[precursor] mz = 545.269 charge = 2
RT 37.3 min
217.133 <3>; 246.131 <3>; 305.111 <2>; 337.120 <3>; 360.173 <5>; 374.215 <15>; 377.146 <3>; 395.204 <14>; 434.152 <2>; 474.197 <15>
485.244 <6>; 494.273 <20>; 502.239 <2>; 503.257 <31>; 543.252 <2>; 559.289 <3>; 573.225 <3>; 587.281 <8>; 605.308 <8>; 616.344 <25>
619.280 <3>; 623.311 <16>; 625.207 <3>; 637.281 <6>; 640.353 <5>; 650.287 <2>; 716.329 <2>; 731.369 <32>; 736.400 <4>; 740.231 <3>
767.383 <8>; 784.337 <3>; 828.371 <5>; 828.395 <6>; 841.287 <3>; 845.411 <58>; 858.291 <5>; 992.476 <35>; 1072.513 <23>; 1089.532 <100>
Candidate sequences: {"PFNDIEGAAR": "near certain"}
Chemical formula: C47H72N14O16
Calculated monoisotopic mass: 1088.5251 Da
Matched intensity: 68%
Observed mass: 1088.523 Da
Termini: one end was not made by the enzyme
Explained peaks:
217.133 <3> a2; 246.131 <3> ?; 305.111 <2> ?; 337.120 <3> ?; 360.173 <5> ?; 374.215 <15> y4; 377.146 <3> int FND; 395.204 <14> ?; 434.152 <2> ?; 474.197 <15> b4
485.244 <6> y5-18; 494.273 <20> ?; 502.239 <2> ?; 503.257 <31> y5; 543.252 <2> ?; 559.289 <3> a5; 573.225 <3> ?; 587.281 <8> b5; 605.308 <8> ?; 616.344 <25> y6
619.280 <3> ?; 623.311 <16> ?; 625.207 <3> ?; 637.281 <6> ?; 640.353 <5> ?; 650.287 <2> ?; 716.329 <2> b6; 731.369 <32> y7; 736.400 <4> ?; 740.231 <3> ?
767.383 <8> ?; 784.337 <3> ?; 828.371 <5> ?; 828.395 <6> ?; 841.287 <3> ?; 845.411 <58> y8; 858.291 <5> ?; 992.476 <35> y9; 1072.513 <23> ?; 1089.532 <100> precursor

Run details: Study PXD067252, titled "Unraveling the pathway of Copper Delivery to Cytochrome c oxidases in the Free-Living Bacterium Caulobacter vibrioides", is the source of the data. Organism(s): Caulobacter vibrioides NA1000. The sample: strain: NA1000; material: whole cells. The digesting enzyme was trypsin. The mass spectrometer used for acquisition was timsTOF Pro.